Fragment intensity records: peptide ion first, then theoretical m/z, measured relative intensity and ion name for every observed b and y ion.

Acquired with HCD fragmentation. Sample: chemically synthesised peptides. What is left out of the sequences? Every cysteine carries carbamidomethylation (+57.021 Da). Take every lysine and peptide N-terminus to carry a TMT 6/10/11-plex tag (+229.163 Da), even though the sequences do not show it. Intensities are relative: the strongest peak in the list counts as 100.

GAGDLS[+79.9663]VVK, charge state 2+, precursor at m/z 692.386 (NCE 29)
530.277 [100] "b4+"
376.276 [91] "y1+"
574.413 [32] "y3+"
475.344 [27] "y2+"
358.229 [13] "b2+"
854.495 [12] "y5+"
1008.496 [10] "b8+"
287.192 [9] "b1+"
415.250 [7] "b3+"
741.411 [3] "y4+"

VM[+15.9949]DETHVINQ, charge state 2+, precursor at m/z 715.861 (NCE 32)
479.729 [100] "b6++"
529.263 [56] "b7++"
585.805 [21] "b8++"
821.391 [18] "b5+"
261.119 [15] "y2+"
642.826 [13] "b9++"
958.450 [13] "b6+"
1057.519 [7] "b7+"
147.076 [5] "y1+"
374.203 [5] "y3+"
720.344 [5] "b4+"
591.301 [4] "b3+"
1170.603 [4] "b8+"
329.239 [2] "b1+"
610.331 [1] "y5+"

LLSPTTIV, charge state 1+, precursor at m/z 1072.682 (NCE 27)
543.370 [100] "b3+"
456.338 [51] "b2+"
343.254 [32] "b1+"
842.518 [20] "b6+"
955.603 [17] "b7+"
530.318 [11] "y5+"
741.471 [8] "b5+"
231.170 [3] "y2+"
617.350 [3] "y6+"